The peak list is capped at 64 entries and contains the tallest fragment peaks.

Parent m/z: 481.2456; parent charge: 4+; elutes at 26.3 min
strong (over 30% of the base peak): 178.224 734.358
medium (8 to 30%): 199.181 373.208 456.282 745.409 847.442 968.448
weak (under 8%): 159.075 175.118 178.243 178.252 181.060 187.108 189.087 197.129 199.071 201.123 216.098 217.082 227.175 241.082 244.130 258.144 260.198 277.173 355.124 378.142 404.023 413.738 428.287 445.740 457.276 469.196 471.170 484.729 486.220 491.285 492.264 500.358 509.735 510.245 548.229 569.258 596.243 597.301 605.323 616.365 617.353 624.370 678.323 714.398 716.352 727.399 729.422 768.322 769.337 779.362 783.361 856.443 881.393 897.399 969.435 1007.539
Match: KVDLPASSGVANGESHPEK
How sure: 90%
Formula: C81H132N24O30
Theoretical neutral mass: 1920.9541 Da
Bonds covered: 8 of 18
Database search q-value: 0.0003
Precursor neutral mass: 1920.953 Da
Peak assignments:
  373.208 y3+
  187.108 y3++
  597.301 y5+
  783.361 y7+
  897.399 y8+
  968.448 y9+
  484.729 y9++
  456.282 b4+
  277.173 b5++
  624.370 b6+
  258.144 y2-H2O+
  492.264 y4-H2O+
  1007.539 b11-H2O+
  428.287 a4+

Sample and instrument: Organism(s): Arabidopsis thaliana. The sample: strain: Col-0; method: IP-MS, 140 min gradient, Orbitrap. Peptides were generated by digestion with trypsin. Ion dissociation was performed by HCD.